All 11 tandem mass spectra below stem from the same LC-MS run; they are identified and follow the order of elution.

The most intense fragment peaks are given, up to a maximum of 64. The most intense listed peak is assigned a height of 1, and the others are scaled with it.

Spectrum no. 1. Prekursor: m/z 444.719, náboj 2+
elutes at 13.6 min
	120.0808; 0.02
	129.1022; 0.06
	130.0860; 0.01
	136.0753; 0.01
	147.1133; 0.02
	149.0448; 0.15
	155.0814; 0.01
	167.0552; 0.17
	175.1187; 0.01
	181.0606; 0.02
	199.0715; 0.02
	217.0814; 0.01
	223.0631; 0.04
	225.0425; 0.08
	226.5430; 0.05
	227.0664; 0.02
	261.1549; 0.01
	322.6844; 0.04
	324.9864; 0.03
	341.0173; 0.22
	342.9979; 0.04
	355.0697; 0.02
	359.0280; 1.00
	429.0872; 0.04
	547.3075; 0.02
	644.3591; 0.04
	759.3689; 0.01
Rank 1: EDPGTIEK
Probability correct: 0.90
Lower-ranked matches: -
Modified residues: none; Intensity explained: 10%; Backbone bonds with an ion: 3 of 7
Annotation: {"129.1022": "y1-H2O", "130.0860": "y1-NH3", "147.1133": "y1", "217.0814": "a2", "227.0664": "b2-H2O", "322.6844": "y6^2+", "547.3075": "y5", "644.3591": "y6"}

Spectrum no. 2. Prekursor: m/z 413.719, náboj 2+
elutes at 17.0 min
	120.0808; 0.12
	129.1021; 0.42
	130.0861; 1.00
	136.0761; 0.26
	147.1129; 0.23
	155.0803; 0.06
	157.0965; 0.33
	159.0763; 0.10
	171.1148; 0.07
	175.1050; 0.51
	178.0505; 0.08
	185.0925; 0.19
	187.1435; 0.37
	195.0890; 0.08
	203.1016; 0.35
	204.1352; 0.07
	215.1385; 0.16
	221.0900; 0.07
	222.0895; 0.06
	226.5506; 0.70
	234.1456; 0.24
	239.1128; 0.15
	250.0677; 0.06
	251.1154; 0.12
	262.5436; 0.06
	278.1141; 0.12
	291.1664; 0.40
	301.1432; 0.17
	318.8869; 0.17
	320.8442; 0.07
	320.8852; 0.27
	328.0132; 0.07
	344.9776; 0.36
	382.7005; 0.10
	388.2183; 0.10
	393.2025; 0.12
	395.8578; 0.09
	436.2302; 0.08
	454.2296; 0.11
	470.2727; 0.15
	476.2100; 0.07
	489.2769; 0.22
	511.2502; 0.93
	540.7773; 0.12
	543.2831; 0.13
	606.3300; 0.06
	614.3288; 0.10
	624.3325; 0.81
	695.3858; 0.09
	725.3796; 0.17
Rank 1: TTIGYGSK
Probability correct: 0.99
Lower-ranked matches: -
Modified residues: none; Intensity explained: 59%; Backbone bonds with an ion: 7 of 7
Annotation: {"129.1021": "y1-H2O", "130.0861": "y1-NH3", "136.0761": "imm Y", "147.1129": "y1", "175.1050": "a2", "185.0925": "b2-H2O", "187.1435": "internal TI-CO", "203.1016": "b2", "215.1385": "internal TI", "221.0900": "internal GY", "234.1456": "y2", "278.1141": "internal GYG", "291.1664": "y3", "454.2296": "y4", "511.2502": "y5", "606.3300": "y6-H2O", "624.3325": "y6", "725.3796": "y7"}

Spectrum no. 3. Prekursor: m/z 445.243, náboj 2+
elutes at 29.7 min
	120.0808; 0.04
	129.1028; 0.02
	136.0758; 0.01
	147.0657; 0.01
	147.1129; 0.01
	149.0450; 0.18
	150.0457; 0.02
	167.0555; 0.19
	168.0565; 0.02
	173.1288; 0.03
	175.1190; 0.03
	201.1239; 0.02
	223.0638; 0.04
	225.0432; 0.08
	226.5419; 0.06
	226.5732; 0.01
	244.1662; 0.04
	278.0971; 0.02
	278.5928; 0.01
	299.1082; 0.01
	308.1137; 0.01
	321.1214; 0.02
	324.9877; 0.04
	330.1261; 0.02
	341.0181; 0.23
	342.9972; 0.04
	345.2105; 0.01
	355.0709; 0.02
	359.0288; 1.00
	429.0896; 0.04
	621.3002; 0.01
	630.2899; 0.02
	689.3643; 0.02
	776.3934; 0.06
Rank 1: ISGWTTPK
Probability correct: 0.90
Lower-ranked matches: -
Modified residues: none; Intensity explained: 9%; Backbone bonds with an ion: 5 of 7
Annotation: {"129.1028": "y1-H2O", "147.1129": "y1", "173.1288": "a2", "201.1239": "b2", "244.1662": "y2", "345.2105": "y3", "689.3643": "y6", "776.3934": "y7"}

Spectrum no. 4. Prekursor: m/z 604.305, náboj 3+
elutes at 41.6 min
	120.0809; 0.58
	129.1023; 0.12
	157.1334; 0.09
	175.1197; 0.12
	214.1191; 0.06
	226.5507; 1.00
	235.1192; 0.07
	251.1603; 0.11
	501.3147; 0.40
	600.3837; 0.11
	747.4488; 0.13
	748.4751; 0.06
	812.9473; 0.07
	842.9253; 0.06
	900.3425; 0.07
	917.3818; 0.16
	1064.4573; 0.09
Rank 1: KLDDDESNFFVPTKR
Probability correct: 0.90
Lower-ranked matches: -
Modified residues: none; Intensity explained: 54%; Backbone bonds with an ion: 5 of 14
Annotation: {"120.0809": "imm F", "175.1197": "y1", "251.1603": "y4^2+", "501.3147": "y4", "600.3837": "y5", "747.4488": "y6", "900.3425": "b8-NH3", "917.3818": "b8", "1064.4573": "b9"}

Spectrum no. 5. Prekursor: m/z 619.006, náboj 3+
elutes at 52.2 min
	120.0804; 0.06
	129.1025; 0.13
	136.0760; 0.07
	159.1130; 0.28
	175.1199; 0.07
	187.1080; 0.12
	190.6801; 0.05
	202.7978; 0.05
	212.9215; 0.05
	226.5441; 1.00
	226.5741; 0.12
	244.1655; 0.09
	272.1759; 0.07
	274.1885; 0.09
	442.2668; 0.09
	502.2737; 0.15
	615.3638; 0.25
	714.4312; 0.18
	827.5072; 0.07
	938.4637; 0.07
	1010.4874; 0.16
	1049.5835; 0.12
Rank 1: SSVHTTSLAGSLVLNNVR
Probability correct: 0.90
Lower-ranked matches: -
Modified residues: none; Intensity explained: 29%; Backbone bonds with an ion: 6 of 17; From protein: Rhamnogalacturonase A/B/Epimerase-like pectate lyase domain-containing protein (FOMPIDRAFT_141879, S8FKY1)
Annotation: {"175.1199": "y1", "274.1885": "y2", "502.2737": "y4", "615.3638": "y5", "714.4312": "y6", "827.5072": "y7", "1010.4874": "b11-H2O"}

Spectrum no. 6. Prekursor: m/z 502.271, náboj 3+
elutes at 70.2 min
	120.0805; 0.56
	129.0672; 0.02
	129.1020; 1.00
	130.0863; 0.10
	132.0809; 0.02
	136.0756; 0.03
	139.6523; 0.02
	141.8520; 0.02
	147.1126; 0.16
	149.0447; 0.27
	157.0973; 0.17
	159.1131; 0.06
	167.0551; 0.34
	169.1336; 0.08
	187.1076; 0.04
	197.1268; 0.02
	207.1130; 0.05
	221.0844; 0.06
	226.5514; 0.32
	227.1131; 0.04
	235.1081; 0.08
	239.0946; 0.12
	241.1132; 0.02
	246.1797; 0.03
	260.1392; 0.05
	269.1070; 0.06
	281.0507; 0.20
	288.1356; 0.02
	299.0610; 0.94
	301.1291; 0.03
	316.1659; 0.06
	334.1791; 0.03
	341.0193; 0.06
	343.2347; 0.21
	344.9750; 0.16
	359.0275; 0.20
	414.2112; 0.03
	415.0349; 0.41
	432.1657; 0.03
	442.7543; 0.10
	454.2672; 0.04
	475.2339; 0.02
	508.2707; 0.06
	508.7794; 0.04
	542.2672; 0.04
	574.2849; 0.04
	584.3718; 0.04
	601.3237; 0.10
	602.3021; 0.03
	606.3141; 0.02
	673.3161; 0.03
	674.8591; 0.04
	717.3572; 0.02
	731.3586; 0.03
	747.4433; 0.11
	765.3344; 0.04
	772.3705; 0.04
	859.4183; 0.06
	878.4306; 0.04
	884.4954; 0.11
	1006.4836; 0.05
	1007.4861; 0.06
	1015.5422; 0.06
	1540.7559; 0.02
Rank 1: GVFSVMHYLQPVK
Probability correct: 0.99
Lower-ranked matches: -
Modified residues: none; Intensity explained: 41%; Backbone bonds with an ion: 9 of 12
Annotation: {"120.0805": "imm F", "129.1020": "a2", "130.0863": "y1-NH3", "136.0756": "imm Y", "147.1126": "y1", "157.0973": "b2", "246.1797": "y2", "316.1659": "internal VFS-H2O", "334.1791": "internal VFS", "343.2347": "y3", "414.2112": "internal HYL", "442.7543": "y7^2+", "454.2672": "y4-NH3", "508.2707": "y8^2+", "584.3718": "y5", "601.3237": "y10^2+", "674.8591": "y11^2+", "747.4433": "y6", "884.4954": "y7", "1015.5422": "y8"}

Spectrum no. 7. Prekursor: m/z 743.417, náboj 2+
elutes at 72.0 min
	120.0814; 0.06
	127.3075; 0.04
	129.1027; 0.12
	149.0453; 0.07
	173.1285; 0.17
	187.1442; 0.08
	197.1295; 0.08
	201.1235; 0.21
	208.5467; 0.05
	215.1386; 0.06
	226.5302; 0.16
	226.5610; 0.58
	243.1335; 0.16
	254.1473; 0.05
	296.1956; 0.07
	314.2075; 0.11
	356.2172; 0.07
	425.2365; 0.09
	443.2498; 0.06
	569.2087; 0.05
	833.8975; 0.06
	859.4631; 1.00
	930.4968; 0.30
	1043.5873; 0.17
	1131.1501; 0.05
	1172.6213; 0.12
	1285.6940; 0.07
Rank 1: SILELAPATSGLTGR
Probability correct: 0.90
Lower-ranked matches: -
Modified residues: none; Intensity explained: 68%; Backbone bonds with an ion: 5 of 14; From protein: Alpha-N-acetylglucosaminidase (FOMPIDRAFT_147114, S8DN00)
Annotation: {"173.1285": "a2", "187.1442": "internal LT-CO", "197.1295": "internal LT-H2O", "201.1235": "b2", "215.1386": "internal LT", "243.1335": "internal LE", "296.1956": "b3-H2O", "314.2075": "b3", "356.2172": "internal ILE", "425.2365": "b4-H2O", "443.2498": "b4", "859.4631": "y9", "930.4968": "y10", "1043.5873": "y11", "1172.6213": "y12", "1285.6940": "y13"}

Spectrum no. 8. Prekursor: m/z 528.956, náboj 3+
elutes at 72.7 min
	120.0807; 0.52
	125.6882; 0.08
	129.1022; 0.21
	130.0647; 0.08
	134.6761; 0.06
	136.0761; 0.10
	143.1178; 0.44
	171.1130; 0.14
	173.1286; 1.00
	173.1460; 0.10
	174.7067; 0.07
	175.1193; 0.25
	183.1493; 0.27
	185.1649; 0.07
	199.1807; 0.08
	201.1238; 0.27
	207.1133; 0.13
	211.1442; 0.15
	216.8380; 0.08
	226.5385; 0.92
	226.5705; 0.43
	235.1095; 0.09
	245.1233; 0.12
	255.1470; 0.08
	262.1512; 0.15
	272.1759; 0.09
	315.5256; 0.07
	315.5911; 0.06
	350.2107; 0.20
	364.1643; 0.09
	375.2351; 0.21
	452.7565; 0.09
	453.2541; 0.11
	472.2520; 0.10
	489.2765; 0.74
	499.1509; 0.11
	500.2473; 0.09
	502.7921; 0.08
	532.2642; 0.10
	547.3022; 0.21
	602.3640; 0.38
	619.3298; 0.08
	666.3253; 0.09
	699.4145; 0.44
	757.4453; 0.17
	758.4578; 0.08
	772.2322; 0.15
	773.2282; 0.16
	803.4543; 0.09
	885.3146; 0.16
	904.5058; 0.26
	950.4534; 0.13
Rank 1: SLFSFVTGAKPQFR
Probability correct: 0.90
Lower-ranked matches: -
Modified residues: none; Intensity explained: 28%; Backbone bonds with an ion: 6 of 13; From protein: Glutamine-dependent NAD(+) synthetase (FOMPIDRAFT_159416, S8FI56)
Annotation: {"120.0807": "imm F", "173.1286": "a2", "175.1193": "y1", "201.1238": "b2", "452.7565": "y8^2+", "453.2541": "y8^2+ M+1", "547.3022": "y4", "619.3298": "y11^2+", "803.4543": "y7", "904.5058": "y8"}

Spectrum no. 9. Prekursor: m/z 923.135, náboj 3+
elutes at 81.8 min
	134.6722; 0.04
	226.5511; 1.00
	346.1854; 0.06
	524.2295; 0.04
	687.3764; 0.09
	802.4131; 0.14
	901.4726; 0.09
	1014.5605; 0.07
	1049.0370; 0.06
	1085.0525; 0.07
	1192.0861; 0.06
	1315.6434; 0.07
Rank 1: LSNADVAIREPNATADDLVDVIEGNR
Probability correct: 0.90
Lower-ranked matches: -
Modified residues: none; Intensity explained: 32%; Backbone bonds with an ion: 7 of 25
Annotation: {"346.1854": "y3", "687.3764": "y6", "802.4131": "y7", "901.4726": "y8", "1014.5605": "y9", "1049.0370": "y19^2+", "1315.6434": "y12"}

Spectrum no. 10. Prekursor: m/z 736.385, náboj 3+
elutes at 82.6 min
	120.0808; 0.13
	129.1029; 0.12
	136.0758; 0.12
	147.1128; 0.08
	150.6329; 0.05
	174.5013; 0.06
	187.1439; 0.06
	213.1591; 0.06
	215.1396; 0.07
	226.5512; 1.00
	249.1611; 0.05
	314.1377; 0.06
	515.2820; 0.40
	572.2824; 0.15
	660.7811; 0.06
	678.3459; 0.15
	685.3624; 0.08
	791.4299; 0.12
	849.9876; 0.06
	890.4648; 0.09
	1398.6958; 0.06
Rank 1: SYIHAIFGPTDTLLYPGVDK
Probability correct: 0.90
Lower-ranked matches: -
Modified residues: none; Intensity explained: 51%; Backbone bonds with an ion: 6 of 19; From protein: XPG-I domain-containing protein (FOMPIDRAFT_1059005, S8FXY2)
Annotation: {"120.0808": "imm F", "129.1029": "y1-H2O", "136.0758": "imm Y", "147.1128": "y1", "187.1439": "internal TL-CO", "215.1396": "internal TL", "515.2820": "y5", "572.2824": "b5", "678.3459": "y6", "685.3624": "b6", "791.4299": "y7", "1398.6958": "b13-H2O"}

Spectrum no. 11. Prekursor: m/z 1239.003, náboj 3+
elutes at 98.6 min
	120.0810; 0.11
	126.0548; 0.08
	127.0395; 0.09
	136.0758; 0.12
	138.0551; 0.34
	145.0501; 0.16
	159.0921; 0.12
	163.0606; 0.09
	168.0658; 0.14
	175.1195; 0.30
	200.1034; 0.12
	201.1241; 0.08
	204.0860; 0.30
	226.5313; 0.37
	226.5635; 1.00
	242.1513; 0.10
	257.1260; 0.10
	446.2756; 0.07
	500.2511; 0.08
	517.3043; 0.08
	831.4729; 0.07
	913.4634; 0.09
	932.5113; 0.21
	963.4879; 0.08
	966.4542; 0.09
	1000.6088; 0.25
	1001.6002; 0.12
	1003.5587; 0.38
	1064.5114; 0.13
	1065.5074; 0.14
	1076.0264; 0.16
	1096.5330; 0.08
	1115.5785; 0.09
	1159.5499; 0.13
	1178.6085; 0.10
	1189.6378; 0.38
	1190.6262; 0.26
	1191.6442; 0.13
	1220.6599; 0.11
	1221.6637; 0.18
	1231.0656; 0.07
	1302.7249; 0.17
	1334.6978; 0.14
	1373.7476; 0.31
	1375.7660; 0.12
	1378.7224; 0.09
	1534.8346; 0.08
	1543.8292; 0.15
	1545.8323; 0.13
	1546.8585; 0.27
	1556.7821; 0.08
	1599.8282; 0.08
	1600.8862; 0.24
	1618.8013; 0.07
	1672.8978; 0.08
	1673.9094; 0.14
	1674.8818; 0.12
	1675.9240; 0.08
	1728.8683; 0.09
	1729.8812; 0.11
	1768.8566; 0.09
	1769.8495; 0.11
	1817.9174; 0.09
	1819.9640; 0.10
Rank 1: QAGIFITLRPGPYINAETTAGGIALWATSQVAGTLR
Probability correct: 0.90
Lower-ranked matches: -
Modified residues: none; Intensity explained: 34%; Backbone bonds with an ion: 13 of 35; From protein: beta-galactosidase (FOMPIDRAFT_1152995, S8EYH2)
Annotation: {"120.0810": "imm F", "136.0758": "imm Y", "159.0921": "imm W", "175.1195": "y1", "200.1034": "b2", "242.1513": "internal AGI", "257.1260": "b3", "446.2756": "y4", "500.2511": "b5-NH3", "517.3043": "y5", "831.4729": "y8", "932.5113": "y9", "1000.6088": "b9", "1003.5587": "y10", "1189.6378": "y11", "1302.7249": "y12", "1373.7476": "y13", "1534.8346": "y30-NH3^2+", "1599.8282": "b31^2+", "1600.8862": "y16"}

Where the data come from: Organism of origin: Fomitopsis pinicola. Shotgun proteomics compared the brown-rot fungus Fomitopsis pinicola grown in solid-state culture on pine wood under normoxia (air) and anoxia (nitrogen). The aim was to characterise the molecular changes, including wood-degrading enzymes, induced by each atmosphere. The sample was digested using trypsin. MS/MS acquired on Orbitrap Exploris 480.